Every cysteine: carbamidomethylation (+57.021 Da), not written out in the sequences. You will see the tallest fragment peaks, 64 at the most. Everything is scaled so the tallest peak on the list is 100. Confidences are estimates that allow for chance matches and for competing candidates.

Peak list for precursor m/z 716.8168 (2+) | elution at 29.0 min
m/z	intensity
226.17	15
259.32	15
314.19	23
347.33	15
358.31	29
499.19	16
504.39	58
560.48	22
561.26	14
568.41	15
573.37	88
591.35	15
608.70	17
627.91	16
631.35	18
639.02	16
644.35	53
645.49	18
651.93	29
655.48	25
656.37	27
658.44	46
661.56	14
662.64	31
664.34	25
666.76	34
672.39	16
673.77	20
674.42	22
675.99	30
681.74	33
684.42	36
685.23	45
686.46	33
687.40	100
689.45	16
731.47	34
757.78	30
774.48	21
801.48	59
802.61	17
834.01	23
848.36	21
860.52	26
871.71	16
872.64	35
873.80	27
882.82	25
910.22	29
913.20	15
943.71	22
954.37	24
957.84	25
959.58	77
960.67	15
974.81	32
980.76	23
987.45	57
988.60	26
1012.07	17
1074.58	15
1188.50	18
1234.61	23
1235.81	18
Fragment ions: {"y3": 347.33, "y5": 573.37, "y7": 801.48, "y8": 872.64, "y9": 959.58, "y10^2": 560.48, "y11": 1234.61, "b3": 314.19, "b5": 561.26, "b7": 731.47, "b8": 860.52, "y7 13C": 802.61, "y9 13C": 960.67, "y11 13C": 1235.81}
Possible identities:
- PTDCSAVEPEAEK - 0.99
PTMs: only the fixed ones; Elemental formula: C58H93N15O25S; Precursor error: +0.2 ppm; Intensity explained: 26%; Backbone bonds with an ion: 8 of 12; From protein: Histidine-rich glycoprotein (HRG, P04196); Species: Homo sapiens; Order not shown by the fragments: P1-T2, P9-E10, A11-K13

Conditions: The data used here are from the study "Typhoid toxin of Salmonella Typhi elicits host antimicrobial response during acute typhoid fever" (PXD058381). Origin (species): Homo sapiens. The sample: material: blood plasma, immunodepleted of 14 abundant proteins. Digestion was done with trypsin. Spectra were recorded on LTQ Orbitrap Elite using CID fragmentation. MS2 resolution: low (0.5 m/z tolerance).